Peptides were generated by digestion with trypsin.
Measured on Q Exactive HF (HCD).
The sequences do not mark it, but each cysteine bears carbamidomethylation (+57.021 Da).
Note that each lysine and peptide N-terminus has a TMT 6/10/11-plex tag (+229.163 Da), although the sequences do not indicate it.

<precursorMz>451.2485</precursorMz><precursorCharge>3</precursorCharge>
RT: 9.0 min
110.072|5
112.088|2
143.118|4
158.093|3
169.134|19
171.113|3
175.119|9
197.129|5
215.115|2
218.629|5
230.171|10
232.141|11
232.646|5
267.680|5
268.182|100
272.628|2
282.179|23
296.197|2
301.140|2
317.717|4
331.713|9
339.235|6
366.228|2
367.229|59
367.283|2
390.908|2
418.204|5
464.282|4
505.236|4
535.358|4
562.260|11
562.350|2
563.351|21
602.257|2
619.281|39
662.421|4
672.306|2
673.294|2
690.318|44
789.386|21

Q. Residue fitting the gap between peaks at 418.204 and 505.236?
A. The gap comes to 87.032. The residue that fits is serine (S), residue mass 87.032.

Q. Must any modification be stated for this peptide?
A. None to report.

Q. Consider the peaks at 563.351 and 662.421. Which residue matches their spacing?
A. The gap comes to 99.070. The residue that fits is valine (V), residue mass 99.068.

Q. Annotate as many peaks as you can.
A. [(175.119, "y1 +R"), (232.141, "y2 +G"), (418.204, "y4 +GE"), (505.236, "y5 +S"), (562.260, "y6 +G"), (619.281, "y7 +G"), (690.318, "y8 +A"), (789.386, "y9 +V"), (367.229, "b1 +H"), (464.282, "b2 +P"), (232.646, "b2²⁺"), (563.351, "b3 +V"), (282.179, "b3²⁺"), (662.421, "b4 +V"), (331.713, "b4²⁺"), (158.093, "y1-NH3"), (215.115, "y2-NH3"), (272.628, "y6-H2O²⁺"), (602.257, "y7-NH3"), (301.140, "y7-H2O²⁺"), (672.306, "y8-H2O"), (673.294, "y8-NH3"), (339.235, "a1"), (535.358, "a3"), (143.118, "int VA-CO"), (169.134, "int PV-CO"), (171.113, "int VA"), (197.129, "int PV"), (296.197, "int PVV"), (110.072, "H immonium"), (112.088, "R-NH3 immonium"), (230.171, "tag ion")]

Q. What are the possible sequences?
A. {"HPVVAGGSGEGR": "99%"}

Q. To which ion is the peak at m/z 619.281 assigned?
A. The ion at m/z 619.281 is y7, corresponding to the last 7 residues (GGSGEGR), charge 1+.

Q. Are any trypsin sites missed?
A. No site was missed.